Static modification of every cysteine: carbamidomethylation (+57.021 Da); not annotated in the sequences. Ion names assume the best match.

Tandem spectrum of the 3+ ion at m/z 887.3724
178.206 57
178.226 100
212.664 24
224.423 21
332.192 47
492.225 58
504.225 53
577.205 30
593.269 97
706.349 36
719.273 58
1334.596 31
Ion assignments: 332.192: y2 +K[GG]A; 492.225: y3 +C; 593.269: y4 +T; 706.349: y5 +I; 577.205: b6; 719.273: b8 +AA; 504.225: internal TCK[GG]
Sequence: GGSCSQAACSNSAQGSDESLITCK[GG]A (90%)
Mods: a diglycine remnant of ubiquitin on K24
Monoisotopic mass: 2659.0908 Da
Mass error: +1.7 ppm
Backbone bonds with an ion: 6 of 24
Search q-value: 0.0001
Species: Homo sapiens

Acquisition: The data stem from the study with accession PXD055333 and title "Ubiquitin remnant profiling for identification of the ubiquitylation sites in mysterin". Species: Homo sapiens. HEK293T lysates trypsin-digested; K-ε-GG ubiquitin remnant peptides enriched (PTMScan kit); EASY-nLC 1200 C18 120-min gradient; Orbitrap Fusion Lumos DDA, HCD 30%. Sample conditions: strain: HEK293T; material: cells; genotype: mysterin RING finger mutant (H4014N) overexpression; extract: K-ε-GG ubiquitin remnant peptide enrichment. Digestion: trypsin. Data were collected with HCD fragmentation on Orbitrap Fusion Lumos.